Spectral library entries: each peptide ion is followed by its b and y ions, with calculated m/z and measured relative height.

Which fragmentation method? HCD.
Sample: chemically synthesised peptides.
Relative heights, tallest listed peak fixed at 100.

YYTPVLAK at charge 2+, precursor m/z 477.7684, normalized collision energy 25
147.113 3 y(1)
218.150 3 y(2)
264.181 3 y(5)++
314.705 3 y(6)++
327.134 34 b(2)
331.234 4 y(3)
396.237 1 y(7)++
428.182 10 b(3)
430.302 2 y(4)
527.355 38 y(5)
624.303 1 b(5)
628.403 100 y(6)
737.387 1 b(6)
791.466 23 y(7)
808.424 1 b(7)

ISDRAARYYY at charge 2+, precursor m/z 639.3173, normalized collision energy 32
182.081 26 y(1)
201.123 9 b(2)
345.145 17 y(2)
385.717 41 b(7)++
467.249 12 b(8)++
472.251 9 b(4)
481.746 100 y(7)++
539.259 11 y(8)++
548.780 37 b(9)++
582.775 8 y(9)++
614.326 3 b(6)
664.309 5 y(4)
735.346 9 y(5)
806.383 33 y(6)

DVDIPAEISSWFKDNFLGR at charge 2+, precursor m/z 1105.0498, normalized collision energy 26
175.119 7 y(1)
215.103 5 b(2)
232.140 2 y(2)
330.130 35 b(3)
443.214 4 b(4)
606.336 8 y(5)
635.322 1 y(10)++
721.363 5 y(6)
740.346 4 b(7)
799.902 2 y(13)++
849.458 6 y(7)
853.430 2 b(8)
883.947 100 y(15)++
940.489 23 y(16)++
996.526 6 y(8)
998.002 8 y(17)++
1047.536 6 y(18)++
1182.605 6 y(9)
1269.637 6 y(10)
1356.670 15 y(11)
1469.754 8 y(12)
1598.796 3 y(13)
1603.764 2 b(14)
1669.833 4 y(14)
1766.886 42 y(15)

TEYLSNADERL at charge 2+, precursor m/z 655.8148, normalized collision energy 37
132.102 1 y(1)
231.098 91 b(2)
288.203 10 y(2)
394.161 19 b(3)
417.246 54 y(3)
507.245 1 b(4)
532.273 9 y(4)
603.310 10 y(5)
717.353 20 y(6)
804.385 100 y(7)
917.469 42 y(8)
1080.532 44 y(9)
1209.575 2 y(10)

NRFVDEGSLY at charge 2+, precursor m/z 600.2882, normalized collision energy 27
182.081 82 y(1)
271.151 5 b(2)
295.165 36 y(2)
316.661 1 b(5)++
381.182 6 b(6)++
382.197 1 y(3)
409.693 4 b(7)++
418.220 3 b(3)
439.219 4 y(4)
453.209 13 b(8)++
509.751 1 b(9)++
517.288 20 b(4)
568.261 1 y(5)
632.315 22 b(5)
683.288 1 y(6)
761.358 13 b(6)
818.379 17 b(7)
905.411 100 b(8)
929.425 1 y(8)
1018.495 56 b(9)

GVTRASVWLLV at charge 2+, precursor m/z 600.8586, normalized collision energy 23
118.086 1 y(1)
231.170 34 y(2)
344.254 4 y(3)
429.235 11 b(8)++
485.283 2 b(5)
485.777 58 b(9)++
530.334 4 y(4)
542.319 29 b(10)++
572.315 2 b(6)
671.383 13 b(7)
857.463 34 b(8)
970.547 100 b(9)
1083.631 8 b(10)

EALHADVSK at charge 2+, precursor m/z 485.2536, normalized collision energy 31
147.113 81 y(1)
201.087 45 b(2)
234.145 37 y(2)
314.171 10 b(3)
328.672 100 y(6)++
333.213 46 y(3)
385.214 52 y(7)++
420.732 15 y(8)++
448.240 16 y(4)
519.277 78 y(5)
637.294 32 b(6)
656.336 76 y(6)
736.362 27 b(7)
769.420 27 y(7)
823.394 14 b(8)

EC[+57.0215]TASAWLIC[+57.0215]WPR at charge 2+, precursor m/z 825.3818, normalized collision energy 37
175.119 19 y(1)
272.172 53 y(2)
290.081 26 b(2)
391.128 9 b(3)
458.251 29 y(3)
462.165 2 b(4)
618.282 63 y(4)
630.321 2 y(10)++
731.366 73 y(5)
844.450 75 y(6)
1030.529 100 y(7)
1101.566 57 y(8)
1188.598 82 y(9)
1259.635 38 y(10)
1360.683 42 y(11)

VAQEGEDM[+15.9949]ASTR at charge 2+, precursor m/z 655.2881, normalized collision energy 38
171.113 53 b(2)
175.119 28 y(1)
276.167 23 y(2)
299.171 35 b(3)
348.653 3 y(6)++
363.199 47 y(3)
428.214 6 b(4)
434.236 52 y(4)
441.685 3 y(8)++
570.235 3 y(10)++
581.271 43 y(5)
614.278 3 b(6)
696.298 48 y(6)
825.341 14 y(7)
882.362 100 y(8)
1011.405 67 y(9)
1139.463 9 y(10)
1210.500 7 y(11)

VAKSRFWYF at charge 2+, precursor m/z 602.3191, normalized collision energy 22
166.086 21 y(1)
171.113 13 b(2)
299.208 3 b(3)
329.150 24 y(2)
438.248 8 b(7)++
515.229 2 y(3)
517.266 62 y(7)++
519.780 100 b(8)++
542.341 3 b(5)
552.785 28 y(8)++
689.409 6 b(6)
818.398 3 y(5)
875.489 33 b(7)
905.430 32 y(6)
1033.525 26 y(7)
1038.552 14 b(8)
1104.562 7 y(8)

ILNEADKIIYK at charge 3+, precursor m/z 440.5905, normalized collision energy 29
147.113 30 y(1)
212.134 1 y(3)++
227.175 19 b(2)
268.676 1 y(4)++
310.176 47 y(2)
332.723 3 y(5)++
341.218 2 b(3)
390.237 2 y(6)++
392.714 1 b(7)++
423.260 18 y(3)
425.755 8 y(7)++
449.256 1 b(8)++
490.277 17 y(8)++
536.344 12 y(4)
547.298 100 y(9)++
587.329 1 b(10)++
603.840 99 y(10)++
656.325 1 b(6)
664.439 8 y(5)
779.466 12 y(6)
784.420 12 b(7)
850.503 27 y(7)
897.504 7 b(8)
979.546 15 y(8)
1010.588 1 b(9)
1093.589 4 y(9)

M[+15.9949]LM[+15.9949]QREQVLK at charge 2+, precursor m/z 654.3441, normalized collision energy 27
147.113 80 y(1)
260.197 90 y(2)
261.127 10 b(2)
359.265 20 y(3)
408.162 6 b(3)
475.215 100 b(7)++
487.324 18 y(4)
524.284 8 y(8)++
524.749 98 b(8)++
581.291 24 b(9)++
616.366 7 y(5)
692.322 2 b(5)
772.468 5 y(6)
821.364 15 b(6)
900.526 8 y(7)
949.423 29 b(7)
1047.562 8 y(8)
1048.491 72 b(8)
1161.575 61 b(9)